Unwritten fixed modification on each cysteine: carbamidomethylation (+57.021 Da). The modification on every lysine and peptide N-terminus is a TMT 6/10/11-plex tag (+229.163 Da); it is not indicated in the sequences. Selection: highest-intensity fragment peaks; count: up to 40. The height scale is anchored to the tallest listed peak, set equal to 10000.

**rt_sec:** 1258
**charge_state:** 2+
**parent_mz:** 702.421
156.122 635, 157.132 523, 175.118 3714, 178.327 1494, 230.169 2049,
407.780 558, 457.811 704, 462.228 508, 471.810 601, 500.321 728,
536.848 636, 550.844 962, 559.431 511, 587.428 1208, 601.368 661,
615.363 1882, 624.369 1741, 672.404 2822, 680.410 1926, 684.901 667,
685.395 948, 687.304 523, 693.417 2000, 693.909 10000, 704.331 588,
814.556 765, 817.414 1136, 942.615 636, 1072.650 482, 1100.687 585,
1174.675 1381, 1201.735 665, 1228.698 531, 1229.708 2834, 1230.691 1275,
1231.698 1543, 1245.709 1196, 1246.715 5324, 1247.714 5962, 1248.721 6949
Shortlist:
#1 KLNQGTER	99%
Modified residues: only the fixed ones
Formula: C54[13C]8H108N16[15N]2O18
Monoisotopic mass: 1402.8298 Da
Bonds covered: 7 of 7
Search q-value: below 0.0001
Species: Homo sapiens
Observed mass: 1402.827 Da
Residues whose order the peaks leave open: none
Ions assigned: 175.118 is y1 | 462.228 is y4 | 704.331 is y6 | 817.414 is y7 | 587.428 is b1 | 814.556 is b3 | 942.615 is b4 | 471.810 is b4^2 | 500.321 is b5^2 | 1100.687 is b6 | 550.844 is b6^2 | 1229.708 is b7 | 615.363 is b7^2 | 687.304 is y6-NH3 | 559.431 is a1 | 1201.735 is a7 | 693.417 is parent-H2O^2 | 693.909 is parent-NH3^2 | 230.169 is tag ion

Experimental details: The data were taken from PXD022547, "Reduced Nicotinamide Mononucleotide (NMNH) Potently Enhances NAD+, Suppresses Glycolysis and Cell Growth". organism=Homo sapiens. Experimental condition: material: cultured cells. Digestion protease: trypsin. MS instrument: Orbitrap Fusion Lumos | fragmentation: HCD.